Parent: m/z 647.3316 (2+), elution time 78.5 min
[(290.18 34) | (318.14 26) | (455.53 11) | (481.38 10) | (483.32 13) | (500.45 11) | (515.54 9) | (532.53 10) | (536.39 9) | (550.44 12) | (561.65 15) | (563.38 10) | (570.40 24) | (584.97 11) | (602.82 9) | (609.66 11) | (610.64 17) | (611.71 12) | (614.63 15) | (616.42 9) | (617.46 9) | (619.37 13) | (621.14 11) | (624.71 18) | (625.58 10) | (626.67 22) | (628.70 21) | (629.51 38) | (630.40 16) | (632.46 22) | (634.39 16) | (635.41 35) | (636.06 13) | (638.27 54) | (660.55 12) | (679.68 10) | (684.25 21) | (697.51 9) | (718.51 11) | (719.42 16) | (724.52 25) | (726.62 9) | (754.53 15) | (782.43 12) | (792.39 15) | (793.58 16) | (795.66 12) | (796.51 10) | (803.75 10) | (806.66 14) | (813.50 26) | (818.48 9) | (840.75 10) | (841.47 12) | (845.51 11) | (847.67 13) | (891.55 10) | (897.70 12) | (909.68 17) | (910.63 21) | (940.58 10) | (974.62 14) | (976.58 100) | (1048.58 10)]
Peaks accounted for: 290.18 a2, 318.14 b2, 481.38 b3, 570.40 y5, 638.27 parent-H2O++, 724.52 b5, 813.50 y7, 976.58 y8, 1048.58 b8
Proposed peptide: (cam)-FLYENPQVAR (65%); else other (35%)
Precursor neutral mass: 1292.649 Da

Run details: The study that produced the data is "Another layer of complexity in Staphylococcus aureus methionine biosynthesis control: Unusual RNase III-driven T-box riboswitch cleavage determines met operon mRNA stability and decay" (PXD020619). Sample from Staphylococcus aureus subsp. aureus str. Newman. Recorded for this sample: strain: Newman; material: cells; medium: chemically defined medium without methionine; treatment: methionine addition after methionine deprivation; dose: 10 mM methionine; time: 240 min after methionine addition; method: Orbitrap Elite, label-free. Protein cleavage by trypsin. Ion dissociation was performed by CID. MS2 resolution: low (0.5 m/z tolerance).